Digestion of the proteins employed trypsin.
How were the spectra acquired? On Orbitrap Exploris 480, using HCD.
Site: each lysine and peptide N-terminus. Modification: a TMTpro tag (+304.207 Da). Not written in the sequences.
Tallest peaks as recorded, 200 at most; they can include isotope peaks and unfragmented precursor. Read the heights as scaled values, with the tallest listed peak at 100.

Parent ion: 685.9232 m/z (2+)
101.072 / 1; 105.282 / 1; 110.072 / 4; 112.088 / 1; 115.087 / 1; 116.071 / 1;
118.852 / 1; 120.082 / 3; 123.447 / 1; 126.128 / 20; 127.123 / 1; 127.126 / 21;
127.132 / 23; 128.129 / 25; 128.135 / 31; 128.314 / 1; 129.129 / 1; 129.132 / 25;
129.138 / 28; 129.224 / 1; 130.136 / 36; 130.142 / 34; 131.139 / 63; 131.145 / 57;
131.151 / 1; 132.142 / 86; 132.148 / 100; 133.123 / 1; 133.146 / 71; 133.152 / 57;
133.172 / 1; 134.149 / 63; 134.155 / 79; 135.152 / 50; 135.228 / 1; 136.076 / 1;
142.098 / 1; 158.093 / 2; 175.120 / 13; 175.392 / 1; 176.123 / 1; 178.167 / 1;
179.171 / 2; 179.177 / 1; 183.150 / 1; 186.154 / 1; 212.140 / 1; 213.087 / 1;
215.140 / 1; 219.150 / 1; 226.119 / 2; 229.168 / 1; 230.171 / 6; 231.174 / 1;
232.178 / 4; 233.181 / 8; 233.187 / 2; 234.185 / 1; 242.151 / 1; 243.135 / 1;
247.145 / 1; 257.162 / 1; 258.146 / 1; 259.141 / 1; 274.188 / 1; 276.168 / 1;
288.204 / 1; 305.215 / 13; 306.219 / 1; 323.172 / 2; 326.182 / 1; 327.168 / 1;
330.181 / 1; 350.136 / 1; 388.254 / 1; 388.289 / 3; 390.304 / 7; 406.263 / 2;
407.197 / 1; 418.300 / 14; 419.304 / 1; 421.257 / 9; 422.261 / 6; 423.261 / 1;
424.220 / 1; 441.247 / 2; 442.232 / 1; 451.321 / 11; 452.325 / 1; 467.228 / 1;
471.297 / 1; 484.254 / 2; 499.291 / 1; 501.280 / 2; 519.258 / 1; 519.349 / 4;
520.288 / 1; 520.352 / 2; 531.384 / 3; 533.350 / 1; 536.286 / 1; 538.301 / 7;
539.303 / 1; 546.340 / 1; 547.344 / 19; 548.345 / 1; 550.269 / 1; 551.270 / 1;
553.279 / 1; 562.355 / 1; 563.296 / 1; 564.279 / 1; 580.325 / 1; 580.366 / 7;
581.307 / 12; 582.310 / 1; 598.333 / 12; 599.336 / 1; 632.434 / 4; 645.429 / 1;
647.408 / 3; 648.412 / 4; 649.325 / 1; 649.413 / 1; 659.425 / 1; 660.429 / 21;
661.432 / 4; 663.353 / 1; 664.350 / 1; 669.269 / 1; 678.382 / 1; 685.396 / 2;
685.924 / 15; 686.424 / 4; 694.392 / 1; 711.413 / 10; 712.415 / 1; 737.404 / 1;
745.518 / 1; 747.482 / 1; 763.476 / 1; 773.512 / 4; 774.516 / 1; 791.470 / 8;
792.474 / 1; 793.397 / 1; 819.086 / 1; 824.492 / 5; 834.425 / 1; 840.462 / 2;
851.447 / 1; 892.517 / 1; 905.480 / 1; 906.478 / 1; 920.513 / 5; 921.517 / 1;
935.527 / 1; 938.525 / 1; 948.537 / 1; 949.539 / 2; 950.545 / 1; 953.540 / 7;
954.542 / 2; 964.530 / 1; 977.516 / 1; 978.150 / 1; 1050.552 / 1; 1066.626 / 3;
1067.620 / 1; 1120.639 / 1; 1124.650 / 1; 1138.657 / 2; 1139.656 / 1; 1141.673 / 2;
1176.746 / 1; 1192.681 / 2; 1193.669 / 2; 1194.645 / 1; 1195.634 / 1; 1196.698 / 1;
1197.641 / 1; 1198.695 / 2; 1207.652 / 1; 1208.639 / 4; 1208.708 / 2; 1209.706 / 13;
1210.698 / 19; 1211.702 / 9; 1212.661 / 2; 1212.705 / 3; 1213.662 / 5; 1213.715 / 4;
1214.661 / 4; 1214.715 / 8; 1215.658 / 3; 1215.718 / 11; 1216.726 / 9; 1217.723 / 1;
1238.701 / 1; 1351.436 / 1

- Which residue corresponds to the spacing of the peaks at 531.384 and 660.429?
  Taking the difference yields 129.045, in agreement with glutamate (E), residue mass 129.043.

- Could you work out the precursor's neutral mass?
  1369.832 Da, which is the difference m/z − 1.00728 multiplied by 2.

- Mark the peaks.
  175.120  y1
276.168  y2
501.280  y4
598.333  y5
711.413  y6
840.462  y7
953.540  y8
418.300  b1
531.384  b2
660.429  b3
773.512  b4
158.093  y1-NH3
259.141  y2-NH3
484.254  y4-NH3
580.325  y5-H2O
581.307  y5-NH3
694.392  y6-NH3
935.527  y8-H2O
390.304  a1
632.434  a3
745.518  a4
685.924  p++
323.172  int(PPQ)
327.168  int(PQT)
424.220  int(PPQT)
101.072  Q immonium
112.088  R-NH3 immonium
305.215  cleaved tag
126.128  reporter
127.123  reporter
127.126  reporter
127.132  reporter
128.129  reporter
128.135  reporter
129.129  reporter
129.132  reporter
129.138  reporter
130.136  reporter
130.142  reporter
131.139  reporter
131.145  reporter
131.151  reporter
132.142  reporter
132.148  reporter
133.146  reporter
133.152  reporter
134.149  reporter
134.155  reporter
135.152  reporter
176.123  y1 iso1
306.219  cleaved tag iso1
419.304  b1 iso1
582.310  y5-NH3 iso1
599.336  y5 iso1
661.432  b3 iso1
686.424  p++ iso1
712.415  y6 iso1
774.516  b4 iso1
954.542  y8 iso1

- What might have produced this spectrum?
  * LLEIPPQTR (secure)

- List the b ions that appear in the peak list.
  b1, b2, b3 and b4.